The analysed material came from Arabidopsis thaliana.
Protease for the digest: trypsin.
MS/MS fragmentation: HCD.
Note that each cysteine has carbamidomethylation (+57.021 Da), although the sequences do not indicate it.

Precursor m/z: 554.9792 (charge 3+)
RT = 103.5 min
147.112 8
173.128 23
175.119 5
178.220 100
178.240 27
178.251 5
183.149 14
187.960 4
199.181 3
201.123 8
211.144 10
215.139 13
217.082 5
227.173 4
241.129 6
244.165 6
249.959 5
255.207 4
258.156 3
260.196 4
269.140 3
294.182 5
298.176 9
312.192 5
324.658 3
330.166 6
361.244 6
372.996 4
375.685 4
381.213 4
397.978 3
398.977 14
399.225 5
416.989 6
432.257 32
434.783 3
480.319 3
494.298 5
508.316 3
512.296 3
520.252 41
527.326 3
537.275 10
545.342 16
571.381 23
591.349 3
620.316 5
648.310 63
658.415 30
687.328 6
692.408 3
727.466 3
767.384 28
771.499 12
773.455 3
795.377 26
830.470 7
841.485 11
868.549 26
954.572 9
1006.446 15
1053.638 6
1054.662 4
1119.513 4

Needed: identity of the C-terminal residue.
K = lysine.

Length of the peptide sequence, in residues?
It contains 14 residues.

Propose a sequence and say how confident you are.
TRFDQFPLSPLTLK [99%]

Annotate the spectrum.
{"y1": 147.112, "y2": 260.196, "y3": 361.244, "y5": 571.381, "y6": 658.415, "y7": 771.499, "y8": 868.549, "y8++": 434.783, "y9++": 508.316, "b2": 258.156, "b4": 520.252, "b5": 648.310, "b5++": 324.658, "b6": 795.377, "b2-NH3": 241.129, "a5": 620.316, "a6": 767.384, "internal-PLT-H2O": 294.182, "internal-PLS": 298.176, "internal-PLT": 312.192, "internal-SPLT": 399.225}

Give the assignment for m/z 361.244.
m/z 361.244 is identified as y3, representing the last 3 residues (TLK), charge 1+.

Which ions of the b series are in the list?
b2, b4, b5 and b6.